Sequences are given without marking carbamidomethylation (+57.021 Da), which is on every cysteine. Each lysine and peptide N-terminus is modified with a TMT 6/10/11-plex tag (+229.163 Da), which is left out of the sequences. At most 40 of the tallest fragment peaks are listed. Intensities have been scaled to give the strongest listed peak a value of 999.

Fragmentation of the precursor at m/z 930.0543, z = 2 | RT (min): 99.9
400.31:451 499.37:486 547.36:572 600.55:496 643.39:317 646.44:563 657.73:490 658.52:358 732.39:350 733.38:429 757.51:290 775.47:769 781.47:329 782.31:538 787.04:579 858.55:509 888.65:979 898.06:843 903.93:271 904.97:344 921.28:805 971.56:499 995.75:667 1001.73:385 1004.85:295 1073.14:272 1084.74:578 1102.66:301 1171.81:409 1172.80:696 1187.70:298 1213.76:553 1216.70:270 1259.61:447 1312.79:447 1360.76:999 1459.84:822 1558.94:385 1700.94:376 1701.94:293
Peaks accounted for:
- y11, 1360.76
- y6, 888.65
- y12, 1459.84
- precursor-18^2, 921.28
- y5, 775.47
- b9, 1084.74
- y3, 547.36
- y4, 646.44
- b10, 1213.76
- b7, 858.55
- b8, 971.56
- b3, 499.37
- b2, 400.31
- b11, 1312.79
- y13, 1558.94
- y7, 1001.73
- b5, 643.39
- y8, 1102.66
- b6, 757.51
- y9, 1216.70
Call: AVVGSNTIIEVNGK - very high, 99%
Chemical formula: C76[13C]8H145N19[15N]2O25
Calculated mass: 1858.0930 Da
Intensity explained: 56%
Bond coverage: 10 of 13
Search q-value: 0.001
Protein: Septin-7 (SEPTIN7, Q16181)
Position in protein: 247-260
Organism: Homo sapiens
Neutral mass: 1858.094 Da

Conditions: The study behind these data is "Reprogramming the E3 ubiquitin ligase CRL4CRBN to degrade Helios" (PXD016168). Sample: Homo sapiens. The proteins underwent trypsin digestion. Setup: Orbitrap Fusion Lumos, CID. Fragment m/z values are accurate only to about 0.5.